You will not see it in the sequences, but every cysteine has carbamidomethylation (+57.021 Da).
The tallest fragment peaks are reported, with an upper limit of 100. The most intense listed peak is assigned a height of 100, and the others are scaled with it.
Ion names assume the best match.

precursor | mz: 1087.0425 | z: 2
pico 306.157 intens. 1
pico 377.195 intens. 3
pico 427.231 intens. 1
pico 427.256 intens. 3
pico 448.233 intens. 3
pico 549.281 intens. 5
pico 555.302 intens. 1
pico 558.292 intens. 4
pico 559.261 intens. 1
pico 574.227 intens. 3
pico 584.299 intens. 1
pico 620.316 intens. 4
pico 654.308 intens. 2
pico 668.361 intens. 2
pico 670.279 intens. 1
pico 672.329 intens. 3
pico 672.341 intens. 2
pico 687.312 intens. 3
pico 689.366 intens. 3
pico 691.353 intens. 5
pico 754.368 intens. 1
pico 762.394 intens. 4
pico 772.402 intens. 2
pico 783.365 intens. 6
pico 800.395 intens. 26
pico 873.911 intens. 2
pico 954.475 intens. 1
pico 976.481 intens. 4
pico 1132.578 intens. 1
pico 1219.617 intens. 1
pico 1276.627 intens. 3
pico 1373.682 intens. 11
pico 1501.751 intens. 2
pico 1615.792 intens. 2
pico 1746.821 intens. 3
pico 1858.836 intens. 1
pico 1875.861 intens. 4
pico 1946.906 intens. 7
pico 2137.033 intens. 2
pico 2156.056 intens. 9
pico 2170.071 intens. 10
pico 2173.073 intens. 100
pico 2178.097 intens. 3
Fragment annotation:
y2	306.157
y3	377.195
y4	448.233
y5	549.281
y6	620.316
y7	691.353
y8	762.394
y10	976.481
y12	1132.578
y13	1219.617
y14	1276.627
y15	1373.682
y16	1501.751
y17	1615.792
y18	1746.821
y18++	873.911
y19	1875.861
y20	1946.906
b4	427.256
b5	558.292
b6	672.341
b7	800.395
b9	954.475
y19-NH3	1858.836
b7-NH3	783.365
a7	772.402
p	2173.073
Top hit: IIAEMNQPGSGVDVAAATAAMR
Est. probability: 0.99
Monoisotopic mass: 2172.0667 Da
Share of listed intensity explained: 81%
Bonds covered: 17 of 21
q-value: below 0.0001
Species: Caulobacter vibrioides
Order taken from the database: G11-V12, D13-V14, M21-R22

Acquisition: The biological source of the sample is Caulobacter vibrioides NA1000. Sample details: strain: NA1000; material: whole cells. enzyme=trypsin. Spectrometer: timsTOF Pro.